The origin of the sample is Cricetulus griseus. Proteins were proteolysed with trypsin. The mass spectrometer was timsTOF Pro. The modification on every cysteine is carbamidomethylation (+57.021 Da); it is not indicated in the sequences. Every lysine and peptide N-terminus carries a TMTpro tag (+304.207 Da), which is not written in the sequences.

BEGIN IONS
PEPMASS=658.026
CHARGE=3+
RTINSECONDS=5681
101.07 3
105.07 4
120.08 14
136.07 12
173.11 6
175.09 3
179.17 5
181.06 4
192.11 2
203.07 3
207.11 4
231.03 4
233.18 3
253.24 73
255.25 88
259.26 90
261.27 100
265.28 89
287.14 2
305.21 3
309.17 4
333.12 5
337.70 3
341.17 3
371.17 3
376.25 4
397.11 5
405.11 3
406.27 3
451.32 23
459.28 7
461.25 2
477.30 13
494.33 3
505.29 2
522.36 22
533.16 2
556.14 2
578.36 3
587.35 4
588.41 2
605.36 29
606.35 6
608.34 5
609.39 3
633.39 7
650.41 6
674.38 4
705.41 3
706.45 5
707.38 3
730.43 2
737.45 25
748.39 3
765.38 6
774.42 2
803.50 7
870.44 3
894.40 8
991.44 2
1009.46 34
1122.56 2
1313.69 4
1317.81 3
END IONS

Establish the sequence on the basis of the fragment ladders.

With m/z 658.026 and charge 3+, the precursor has a neutral mass of 1971.056 Da.

Here is the y series, read from the C-terminus and starting from water plus a proton (19.018):
y1 451.32: +432.30 = K(+304.21)
y2 522.36: +71.04 = A
y3 650.41: +128.05 = Q
y4 737.45: +87.04 = S
What remains between the final y ion and the whole peptide (MH+)? 1234.61 = a stretch that the mass alone does not identify

From a start of one proton (1.007), the b ions read from the N-terminal end:
b1 376.25: +375.24 = A with the terminal +304.21
b2 477.30: +101.05 = T
b3 605.36: +128.06 = Q
b4 765.38: +160.02 = C(+57.02)
b6 1009.46: +244.08 = tentatively D + E, or M(+15.99) + P, order unknown

From b 1009.46, y 737.45 and the neutral mass: 226.16 = a mass that would fit L/I + L/I

Partial sequence: ATQC<gap 244.08><gap 226.16>SQAK.

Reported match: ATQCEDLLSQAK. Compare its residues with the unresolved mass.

244.08: ED, 244.070 by calculation
226.16: LL, 226.168 by calculation
The peptide's calculated mass is 1971.059 Da.

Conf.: high, 99%
Interpreted peaks: tag ion 305.21; b1 376.25; internal-CED 405.11; y1 451.32; b2-H2O 459.28; b2 477.30; y2 522.36; internal-QCED 533.16; b3-H2O 587.35; b3 605.36; y3-NH3 633.39; y3 650.41; y4 737.45; y10++ 748.39; b4 765.38; b6-H2O 991.44; b6 1009.46